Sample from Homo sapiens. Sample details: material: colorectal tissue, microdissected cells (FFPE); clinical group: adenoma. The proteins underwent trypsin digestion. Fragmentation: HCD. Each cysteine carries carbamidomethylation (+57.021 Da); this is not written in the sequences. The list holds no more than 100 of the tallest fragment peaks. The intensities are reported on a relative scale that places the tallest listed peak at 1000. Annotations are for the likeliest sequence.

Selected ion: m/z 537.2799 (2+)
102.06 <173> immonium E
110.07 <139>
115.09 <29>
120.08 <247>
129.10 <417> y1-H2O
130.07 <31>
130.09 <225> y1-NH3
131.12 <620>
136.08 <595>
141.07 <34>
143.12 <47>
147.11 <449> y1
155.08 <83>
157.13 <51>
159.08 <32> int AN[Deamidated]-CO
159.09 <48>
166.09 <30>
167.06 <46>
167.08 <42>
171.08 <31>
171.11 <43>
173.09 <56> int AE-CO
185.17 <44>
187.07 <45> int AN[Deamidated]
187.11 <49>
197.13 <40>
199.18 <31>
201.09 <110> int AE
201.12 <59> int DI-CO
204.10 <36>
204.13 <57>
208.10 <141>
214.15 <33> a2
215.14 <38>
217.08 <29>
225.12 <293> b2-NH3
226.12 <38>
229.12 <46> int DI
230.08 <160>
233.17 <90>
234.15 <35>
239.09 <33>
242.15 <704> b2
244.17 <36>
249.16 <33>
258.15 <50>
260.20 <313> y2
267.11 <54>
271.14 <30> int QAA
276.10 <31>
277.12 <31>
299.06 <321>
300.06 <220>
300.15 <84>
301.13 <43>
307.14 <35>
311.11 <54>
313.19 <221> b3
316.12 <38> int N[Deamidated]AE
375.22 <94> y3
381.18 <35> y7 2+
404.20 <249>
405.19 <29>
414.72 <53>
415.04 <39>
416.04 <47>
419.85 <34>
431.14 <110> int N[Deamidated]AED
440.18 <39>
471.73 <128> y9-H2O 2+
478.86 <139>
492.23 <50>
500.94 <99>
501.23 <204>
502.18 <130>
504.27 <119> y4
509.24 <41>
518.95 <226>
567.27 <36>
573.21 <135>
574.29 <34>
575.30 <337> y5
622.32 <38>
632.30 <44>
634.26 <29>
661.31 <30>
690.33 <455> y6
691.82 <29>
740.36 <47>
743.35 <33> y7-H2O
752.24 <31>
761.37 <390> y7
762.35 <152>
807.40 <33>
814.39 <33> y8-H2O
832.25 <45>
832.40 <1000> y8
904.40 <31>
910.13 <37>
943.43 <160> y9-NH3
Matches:
- LQAAN[Deamidated]AEDIK (99%)
PTMs: deamidation on N5; Calculated mass: 1072.5401 Da; Bonds covered: 8 of 9; Source protein: Nucleobindin-1 (NUCB1, Q02818); Protein positions: 72-81; Organism: Homo sapiens; Measured neutral mass: 1072.545 Da